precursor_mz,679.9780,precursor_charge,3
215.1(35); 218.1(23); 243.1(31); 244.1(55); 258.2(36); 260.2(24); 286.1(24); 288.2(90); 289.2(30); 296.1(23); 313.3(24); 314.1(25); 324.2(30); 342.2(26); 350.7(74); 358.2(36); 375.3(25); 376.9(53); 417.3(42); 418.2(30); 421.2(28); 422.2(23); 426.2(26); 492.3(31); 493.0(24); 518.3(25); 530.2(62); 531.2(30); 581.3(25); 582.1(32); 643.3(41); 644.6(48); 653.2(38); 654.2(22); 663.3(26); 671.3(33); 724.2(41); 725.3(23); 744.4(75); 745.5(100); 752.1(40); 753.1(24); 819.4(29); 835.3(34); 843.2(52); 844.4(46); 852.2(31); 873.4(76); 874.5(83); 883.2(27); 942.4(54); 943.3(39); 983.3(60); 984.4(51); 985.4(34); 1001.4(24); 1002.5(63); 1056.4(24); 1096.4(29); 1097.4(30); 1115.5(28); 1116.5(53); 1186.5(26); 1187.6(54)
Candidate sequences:
#1 HWSSQGC[Carbamidomethyl]VLMQAYDVEK | very strong, 99%
Modifications: carbamidomethylation on C7; Calculated monoisotopic mass: 2036.9084 Da; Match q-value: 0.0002; Protein's organism: Bacillus subtilis; Observed mass: 2036.912 Da
What each peak is: 983.3 -> y8, 942.4 -> b8, 843.2 -> b7, 724.2 -> y6, 943.3 -> b8 iso1, 653.2 -> y5, 492.3 -> y8++, 852.2 -> y7, 1096.4 -> y9, 342.2 -> b6++, 1186.5 -> b10, 375.3 -> y3, 296.1 -> a2, 725.3 -> y6 iso1

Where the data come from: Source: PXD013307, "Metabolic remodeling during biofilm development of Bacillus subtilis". The origin of the sample is Bacillus subtilis subsp. subtilis NCIB 3610 = ATCC 6051 = DSM 10. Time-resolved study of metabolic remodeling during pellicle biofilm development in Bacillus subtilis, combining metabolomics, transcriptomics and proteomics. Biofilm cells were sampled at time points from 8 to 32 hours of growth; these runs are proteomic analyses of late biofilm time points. Recorded for this sample: strain: NCIB 3610; material: pellicle biofilm cells; time: 32 h. The protein sample was treated with trypsin for digestion. Peptides were fragmented with HCD. Fragment m/z values are accurate only to about 0.5.